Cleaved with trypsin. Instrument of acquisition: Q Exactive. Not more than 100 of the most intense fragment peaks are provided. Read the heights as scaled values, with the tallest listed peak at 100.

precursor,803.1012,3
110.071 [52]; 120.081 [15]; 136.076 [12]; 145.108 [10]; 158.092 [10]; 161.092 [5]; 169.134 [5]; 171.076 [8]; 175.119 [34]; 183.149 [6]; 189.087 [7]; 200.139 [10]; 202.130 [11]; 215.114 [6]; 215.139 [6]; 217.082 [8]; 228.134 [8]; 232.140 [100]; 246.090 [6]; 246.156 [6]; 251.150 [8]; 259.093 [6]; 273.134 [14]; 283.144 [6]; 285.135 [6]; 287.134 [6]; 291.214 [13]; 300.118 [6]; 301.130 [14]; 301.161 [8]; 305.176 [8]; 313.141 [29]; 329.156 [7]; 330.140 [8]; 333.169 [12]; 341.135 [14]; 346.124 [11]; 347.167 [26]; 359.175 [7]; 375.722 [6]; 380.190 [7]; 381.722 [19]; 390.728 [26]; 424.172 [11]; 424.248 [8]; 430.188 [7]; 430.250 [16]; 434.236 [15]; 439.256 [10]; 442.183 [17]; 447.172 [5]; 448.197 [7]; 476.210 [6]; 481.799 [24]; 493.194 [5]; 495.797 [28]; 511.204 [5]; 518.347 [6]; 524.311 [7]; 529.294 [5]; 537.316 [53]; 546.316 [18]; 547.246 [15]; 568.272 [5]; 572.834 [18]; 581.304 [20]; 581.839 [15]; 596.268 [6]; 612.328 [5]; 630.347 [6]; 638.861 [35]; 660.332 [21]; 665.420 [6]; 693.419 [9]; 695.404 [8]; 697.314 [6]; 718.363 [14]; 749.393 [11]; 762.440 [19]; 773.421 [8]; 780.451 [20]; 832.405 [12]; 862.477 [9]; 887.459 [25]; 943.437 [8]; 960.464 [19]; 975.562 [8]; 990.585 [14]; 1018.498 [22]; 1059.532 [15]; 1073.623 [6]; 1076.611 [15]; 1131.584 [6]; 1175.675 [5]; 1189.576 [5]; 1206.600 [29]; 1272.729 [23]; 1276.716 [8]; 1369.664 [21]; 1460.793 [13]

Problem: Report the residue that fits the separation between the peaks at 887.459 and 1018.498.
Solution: The interval measures 131.039 and matches methionine (M), residue mass 131.040.

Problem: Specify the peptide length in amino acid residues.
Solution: Peptide length = 19 residues.

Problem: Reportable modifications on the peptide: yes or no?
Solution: Yes, it carries an iTRAQ 4-plex tag on the N-terminus, an iTRAQ 4-plex tag on K2 and deamidation on N17.

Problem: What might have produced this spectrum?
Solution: [iTRAQ4plex]-EK[iTRAQ4plex]FSPLTANLMNLLAEN[Deamidated]GR
Est. probability: 99%

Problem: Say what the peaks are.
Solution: 120.081 -> Imm-F | 145.108 -> tag ion | 158.092 -> y1-NH3+ | 175.119 -> y1+ | 200.139 -> int NL-CO | 215.114 -> y2-NH3+ | 215.139 -> int LT | 228.134 -> int NL | 232.140 -> y2+ | 246.090 -> int MN | 246.156 -> a1+ | 287.134 -> int TAN | 329.156 -> y3-H2O+ | 330.140 -> y3-NH3+ | 347.167 -> y3+ | 359.175 -> int NLM | 381.722 -> b4-H2O++ | 390.728 -> b4++ | 430.250 -> b5-H2O++ | 439.256 -> b5++ | 476.210 -> y4+ | 495.797 -> b6++ | 537.316 -> b7-H2O++ | 546.316 -> b7++ | 547.246 -> y5+ | 572.834 -> b8-H2O++ | 581.839 -> b8++ | 630.347 -> b9-NH3++ | 638.861 -> b9++ | 660.332 -> y6+ | 665.420 -> a3+ | 693.419 -> b3+ | 695.404 -> b10++ | 762.440 -> b4-H2O+ | 773.421 -> y7+ | 780.451 -> b4+ | 887.459 -> y8+ | 990.585 -> b6+ | 1018.498 -> y9+ | 1073.623 -> b7-H2O+ | 1131.584 -> y10+ | 1276.716 -> b9+

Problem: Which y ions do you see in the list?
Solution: y1, y2, y3, y4, y5, y6, y7, y8, y9 and y10.

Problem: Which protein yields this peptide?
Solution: ATP synthase peripheral stalk subunit OSCP, mitochondrial (Atp5po, Q9DB20), residues 99 to 117.

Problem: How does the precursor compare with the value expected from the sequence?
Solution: The calculated value is m/z 803.1013, and the resulting error is -0.1 ppm.